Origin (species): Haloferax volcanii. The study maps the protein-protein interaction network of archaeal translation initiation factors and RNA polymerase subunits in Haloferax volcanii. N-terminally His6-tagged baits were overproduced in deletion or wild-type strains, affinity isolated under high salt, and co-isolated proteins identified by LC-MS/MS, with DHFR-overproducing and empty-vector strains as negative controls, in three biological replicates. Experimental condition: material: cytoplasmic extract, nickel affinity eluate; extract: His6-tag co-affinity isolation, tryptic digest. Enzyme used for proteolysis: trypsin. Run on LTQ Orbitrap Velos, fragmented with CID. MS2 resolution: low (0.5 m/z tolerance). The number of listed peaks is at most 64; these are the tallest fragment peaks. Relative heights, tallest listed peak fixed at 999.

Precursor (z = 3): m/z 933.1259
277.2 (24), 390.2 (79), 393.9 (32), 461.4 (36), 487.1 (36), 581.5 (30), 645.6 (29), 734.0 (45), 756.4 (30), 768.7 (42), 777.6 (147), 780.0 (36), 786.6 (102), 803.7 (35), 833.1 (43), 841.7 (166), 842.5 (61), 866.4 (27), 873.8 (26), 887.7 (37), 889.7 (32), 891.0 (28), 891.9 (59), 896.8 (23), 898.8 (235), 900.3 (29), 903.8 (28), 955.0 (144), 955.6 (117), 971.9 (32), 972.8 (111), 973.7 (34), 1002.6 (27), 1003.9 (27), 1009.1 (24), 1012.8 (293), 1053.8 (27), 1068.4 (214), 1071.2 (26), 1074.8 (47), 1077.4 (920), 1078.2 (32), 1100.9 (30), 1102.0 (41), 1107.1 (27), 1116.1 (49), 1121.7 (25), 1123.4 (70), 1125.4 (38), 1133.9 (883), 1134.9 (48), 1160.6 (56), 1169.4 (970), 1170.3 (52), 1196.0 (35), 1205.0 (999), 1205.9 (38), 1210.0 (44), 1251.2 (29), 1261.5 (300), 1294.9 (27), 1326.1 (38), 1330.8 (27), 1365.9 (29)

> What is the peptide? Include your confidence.
1. M[+15.9949]ELAAIEDLIESHIEDADATVSRPR	99%

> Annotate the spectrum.
786.6,y7
972.8,y9
734.0,y13^2
777.6,y14^2
898.8,y16^2
955.0,y17^2
1012.8,y18^2
1077.4,y19^2
1133.9,y20^2
1169.4,y21^2
1205.0,y22^2
1261.5,y23^2
277.2,b2
390.2,b3
461.4,b4
645.6,b6
1002.6,b9
1068.4,y19-H2O^2
973.7,y9 13C